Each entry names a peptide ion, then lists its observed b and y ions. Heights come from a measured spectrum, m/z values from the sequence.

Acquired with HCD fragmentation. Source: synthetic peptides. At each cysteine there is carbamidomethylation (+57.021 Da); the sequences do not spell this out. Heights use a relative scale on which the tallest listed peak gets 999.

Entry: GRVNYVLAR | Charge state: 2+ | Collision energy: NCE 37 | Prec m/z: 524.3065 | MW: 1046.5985
175.119 999 "y1",
214.130 150 "b2",
246.156 140 "y2",
295.656 30 "b5++",
313.198 20 "b3",
345.190 70 "b6++",
359.240 270 "y3",
427.241 100 "b4",
458.309 320 "y4",
495.796 60 "y8++",
590.305 539 "b5",
621.372 420 "y5",
689.373 589 "b6",
735.415 759 "y6",
802.457 490 "b7",
834.483 729 "y7",
873.494 360 "b8"

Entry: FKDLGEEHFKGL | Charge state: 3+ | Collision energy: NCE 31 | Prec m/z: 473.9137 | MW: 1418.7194
132.102 140 "y1",
189.123 150 "y2",
276.171 300 "b2",
301.176 170 "y5++",
317.218 200 "y3",
345.676 20 "b6++",
365.698 110 "y6++",
391.198 130 "b3",
430.219 30 "y7++",
458.730 350 "y8++",
464.287 210 "y4",
478.727 80 "b8++",
504.282 20 "b4",
515.272 330 "y9++",
561.303 20 "b5",
572.785 999 "y10++",
601.346 170 "y5",
616.309 50 "b10++",
636.833 460 "y11++",
644.820 30 "b11++",
690.346 50 "b6",
730.388 70 "y6",
819.388 30 "b7",
859.431 40 "y7",
916.452 320 "y8",
956.447 110 "b8",
1029.536 30 "y9",
1144.563 10 "y10"

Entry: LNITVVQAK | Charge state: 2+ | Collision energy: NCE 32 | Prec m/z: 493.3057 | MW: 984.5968
147.113 50 "y1",
218.150 100 "y2",
228.134 999 "b2",
341.218 50 "b3",
346.208 170 "y3",
442.266 20 "b4",
445.277 300 "y4",
541.334 20 "b5",
544.345 380 "y5",
645.393 689 "y6",
758.477 390 "y7",
768.461 20 "b7",
872.520 140 "y8"